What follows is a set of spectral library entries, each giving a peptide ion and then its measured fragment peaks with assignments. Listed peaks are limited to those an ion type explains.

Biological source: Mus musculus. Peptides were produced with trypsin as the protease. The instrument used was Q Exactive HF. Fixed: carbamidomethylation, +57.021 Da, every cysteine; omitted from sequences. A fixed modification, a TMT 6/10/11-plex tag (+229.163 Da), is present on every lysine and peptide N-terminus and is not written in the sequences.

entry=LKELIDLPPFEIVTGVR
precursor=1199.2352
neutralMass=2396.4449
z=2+
Mass  I(rel) (%)  Ion
120.081  6  imm. F
158.093  7  y1-NH3+
175.119  29  y1+
230.171  100  tag ion
314.184  6  y3-NH3+
315.260  14  a1+
331.209  8  y3+
342.182  8  internal PPF
343.255  16  b1+
374.172  8  internal PFE
415.231  6  y4-NH3+
432.257  8  y4+
471.224  39  internal PPFE
487.258  4  internal PFEI
531.325  7  y5+
584.309  23  internal PPFEI
600.391  4  internal KEL
644.410  26  y6+
672.519  12  a2+
683.378  11  internal PPFEIV
690.948  15  b8++
700.514  27  b2+
773.453  4  y7+
801.562  18  a3+
829.559  43  b3+
877.530  6  b11++
878.033  7  b11++ isotope
914.646  14  a4+
942.643  24  b4+
1017.570  10  y9+
1027.731  6  a5+
1055.723  12  b5+
1097.602  8  y10-NH3+
1114.628  50  y10+
1170.752  89  b6+
1209.699  6  y11-H2O+
1210.696  6  y11-NH3+
1227.712  84  y11+
1255.841  4  a7+
1283.836  25  b7+
1342.741  10  y12+
1455.826  7  y13+
1568.905  7  y14+
//
Estimated confidence: 99%

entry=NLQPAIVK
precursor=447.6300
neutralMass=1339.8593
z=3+
Mass  I(rel) (%)  Ion
101.072  11  imm. Q
230.171  100  tag ion
316.219  8  a1+
344.213  66  b1+
376.276  73  y1+
429.303  18  a2+
457.298  54  b2+
475.346  57  y2+
557.362  15  a3+
568.330  5  b3-NH3+
585.357  75  b3+
588.429  29  y3+
659.466  8  y4+
665.383  15  b4-NH3+
725.452  4  a5+
753.447  8  b5+
756.521  4  y5+
//
Estimated confidence: 99%

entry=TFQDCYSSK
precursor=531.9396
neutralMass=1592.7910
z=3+
Mass  I(rel) (%)  Ion
101.072  5  imm. Q
120.081  16  imm. F
133.043  23  imm. C(cam)
136.076  100  imm. Y
230.171  48  tag ion
303.223  8  a1+
331.218  37  b1+
376.276  37  y1+
445.297  2  y2-H2O+
450.291  13  a2+
460.277  6  b2-H2O+
463.308  43  y2+
478.287  45  b2+
550.341  61  y3+
578.351  10  a3+
606.346  28  b3+
703.366  1  b4-H2O+
704.348  5  b4-NH3+
713.403  14  y4+
721.373  52  b4+
853.410  15  a5+
881.403  8  b5+
//
Estimated confidence: 99%

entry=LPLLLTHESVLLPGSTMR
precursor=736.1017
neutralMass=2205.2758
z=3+
Mass  I(rel) (%)  Ion
110.072  100  imm. H
155.082  9  internal PG
158.093  4  y1-NH3+
175.119  11  y1+
183.149  5  internal PL-CO
211.145  6  internal PL
230.171  58  tag ion
239.114  7  internal TH
267.109  6  internal HE
315.260  13  a1+
324.228  4  internal PLL
343.255  29  b1+
509.337  3  b7++
525.397  4  a3+
553.392  19  b3+
573.860  8  b8++
608.369  8  b9-H2O++
617.375  6  b9++
631.288  7  y6-NH3+
638.482  5  a4+
648.315  22  y6+
666.477  28  b4+
761.399  7  y7+
779.561  13  b5+
862.598  7  b6-H2O+
874.484  9  y8+
880.609  14  b6+
973.551  3  y9+
1060.584  11  y10+
1189.627  6  y11+
//
Estimated confidence: 99%

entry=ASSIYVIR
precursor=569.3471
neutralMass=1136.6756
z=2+
Mass  I(rel) (%)  Ion
112.088  9  imm. R-NH3
136.076  72  imm. Y
158.093  16  y1-NH3+
175.119  90  y1+
230.171  95  tag ion
235.144  7  internal YV-CO
263.140  4  internal YV
270.146  15  internal SSI-H2O
271.177  22  y2-NH3+
273.213  17  a1+
288.156  8  internal SSI
288.203  10  y2+
301.208  28  b1+
360.245  4  a2+
387.272  8  y3+
388.241  14  b2+
447.278  11  a3+
457.262  8  b3-H2O+
475.272  69  b3+
550.334  6  y4+
560.363  31  a4+
588.357  100  b4+
723.426  16  a5+
750.451  4  y6+
751.420  72  b5+
822.495  4  a6+
837.483  12  y7+
850.487  8  b6+
//
Estimated confidence: 99%